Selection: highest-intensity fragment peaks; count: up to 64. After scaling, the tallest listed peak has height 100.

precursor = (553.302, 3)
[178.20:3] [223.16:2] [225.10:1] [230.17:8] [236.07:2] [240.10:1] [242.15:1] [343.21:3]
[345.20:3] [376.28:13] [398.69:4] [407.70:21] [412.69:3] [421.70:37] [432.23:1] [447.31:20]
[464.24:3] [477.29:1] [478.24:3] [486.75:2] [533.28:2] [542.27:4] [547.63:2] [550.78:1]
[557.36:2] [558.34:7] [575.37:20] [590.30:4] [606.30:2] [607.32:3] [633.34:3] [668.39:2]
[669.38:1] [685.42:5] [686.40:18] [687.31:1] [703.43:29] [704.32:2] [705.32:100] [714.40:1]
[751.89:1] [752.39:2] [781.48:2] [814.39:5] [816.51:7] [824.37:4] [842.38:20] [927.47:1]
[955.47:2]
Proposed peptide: [TMT6plex]-DSTGDHIQQAK[TMT6plex]
Probability: 0.99
PTMs: a TMT 6/10/11-plex tag on the N-terminus and a TMT 6/10/11-plex tag on K11; Chemical formula: C64[13C]8H118N18[15N]2O24; Explained intensity: 85%; Cleavages seen: 10 of 10; Protein: V-set and immunoglobulin domain containing 4 (Vsig4, F6TUL9); Order not shown by the fragments: none
Peak labels:
230.17	tag ion
242.15	internal IQ
345.20	b1
376.28	y1
412.69	b6-H2O++
421.70	b6++
432.23	b2
447.31	y2
477.29	y6++
478.24	b7++
533.28	b3
542.27	b8++
547.63	parent-NH3+++
557.36	y3-H2O
558.34	y3-NH3
575.37	y3
590.30	b4
606.30	b9++
685.42	y4-H2O
686.40	y4-NH3
687.31	b5-H2O
703.43	y4
705.32	b5
814.39	a6
816.51	y5
824.37	b6-H2O
842.38	b6
927.47	a7
955.47	b7

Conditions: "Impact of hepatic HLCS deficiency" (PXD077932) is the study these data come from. The biological source of the sample is Mus musculus. Digestion protease: trypsin. Measured on Orbitrap Fusion Lumos (HCD).